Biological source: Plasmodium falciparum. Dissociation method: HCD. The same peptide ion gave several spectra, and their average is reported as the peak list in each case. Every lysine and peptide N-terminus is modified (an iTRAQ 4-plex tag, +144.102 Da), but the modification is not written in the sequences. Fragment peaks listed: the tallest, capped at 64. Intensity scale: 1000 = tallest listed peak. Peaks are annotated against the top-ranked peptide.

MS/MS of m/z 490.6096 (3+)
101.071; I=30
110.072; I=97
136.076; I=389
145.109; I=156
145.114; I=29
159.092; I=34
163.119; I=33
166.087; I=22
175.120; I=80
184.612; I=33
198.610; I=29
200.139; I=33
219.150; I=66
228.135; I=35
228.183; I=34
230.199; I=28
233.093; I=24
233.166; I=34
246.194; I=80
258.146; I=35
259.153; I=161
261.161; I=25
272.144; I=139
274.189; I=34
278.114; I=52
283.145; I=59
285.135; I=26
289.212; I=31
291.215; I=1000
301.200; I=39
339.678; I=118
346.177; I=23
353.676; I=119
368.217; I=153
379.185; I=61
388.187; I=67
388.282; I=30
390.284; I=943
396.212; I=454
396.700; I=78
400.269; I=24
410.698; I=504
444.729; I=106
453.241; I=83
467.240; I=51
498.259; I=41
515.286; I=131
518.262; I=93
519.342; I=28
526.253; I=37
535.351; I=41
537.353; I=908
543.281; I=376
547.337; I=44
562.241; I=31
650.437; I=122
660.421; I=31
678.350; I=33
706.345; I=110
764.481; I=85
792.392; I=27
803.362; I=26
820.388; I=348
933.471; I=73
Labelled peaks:
291.215	y(1)
390.284	y(2)
537.353	y(3)
650.437	y(4)
764.481	y(5)
259.153	b(1)
396.212	b(2)
198.610	b(2)^2+
543.281	b(3)
272.144	b(3)^2+
706.345	b(4)
353.676	b(4)^2+
820.388	b(5)
410.698	b(5)^2+
933.471	b(6)
467.240	b(6)^2+
274.189	y(1)-NH3
519.342	y(3)-H2O
379.185	b(2)-NH3
526.253	b(3)-NH3
803.362	b(5)-NH3
368.217	a(2)
515.286	a(3)
678.350	a(4)
792.392	a(5)
200.139	internal-NI-CO
228.135	internal-NI
233.166	internal-IF-CO
261.161	internal-IF
278.114	internal-YN
285.135	internal-HF
562.241	internal-HFYN
110.072	imm. H
136.076	imm. Y
145.109	whole tag
Ranking:
- NHFYNIFVK: 99%
Molecular formula: C66[13C]6H104N16[15N]2O15 | Stretches of unproven order: none